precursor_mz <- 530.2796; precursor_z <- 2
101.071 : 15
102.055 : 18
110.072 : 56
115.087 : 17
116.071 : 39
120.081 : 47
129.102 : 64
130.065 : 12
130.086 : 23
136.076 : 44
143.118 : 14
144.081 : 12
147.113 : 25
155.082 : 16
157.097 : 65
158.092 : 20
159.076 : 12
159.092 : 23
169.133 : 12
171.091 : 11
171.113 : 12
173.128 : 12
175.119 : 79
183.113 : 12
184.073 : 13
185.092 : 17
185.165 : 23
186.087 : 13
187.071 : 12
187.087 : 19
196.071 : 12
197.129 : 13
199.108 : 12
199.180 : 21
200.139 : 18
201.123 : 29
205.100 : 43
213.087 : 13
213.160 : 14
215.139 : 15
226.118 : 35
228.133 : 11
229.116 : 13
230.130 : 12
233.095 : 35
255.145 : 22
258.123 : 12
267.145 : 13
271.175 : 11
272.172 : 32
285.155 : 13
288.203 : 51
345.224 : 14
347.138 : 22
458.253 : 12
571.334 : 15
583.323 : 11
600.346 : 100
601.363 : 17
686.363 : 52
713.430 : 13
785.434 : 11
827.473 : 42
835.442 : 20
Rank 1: TMNLPSLQR [90%]
Modified residues: none
Monoisotopic mass: 1058.5543 Da
Matched intensity: 25%
Protein match: SNF7 family protein (NCU00435, Q7RXS4)
Residues: 119-127
Neutral mass: 1058.545 Da
Peak annotations: 175.119 y1, 600.346 y5, 713.430 y6, 827.473 y7, 233.095 b2, 347.138 b3, 158.092 y1-NH3, 583.323 y5-NH3, 205.100 a2, 101.071 imm Q

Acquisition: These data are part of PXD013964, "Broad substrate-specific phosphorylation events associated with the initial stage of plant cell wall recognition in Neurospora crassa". The biological source of the sample is Neurospora crassa. The sample: strain: FGSC 2489; genotype: wild type; medium: Vogel's salts, pre-grown on 2% sucrose; treatment: glucomannodextrins; dose: 2 mM; time: 2 minute. The protease here was trypsin. Acquisition instrument: Q Exactive.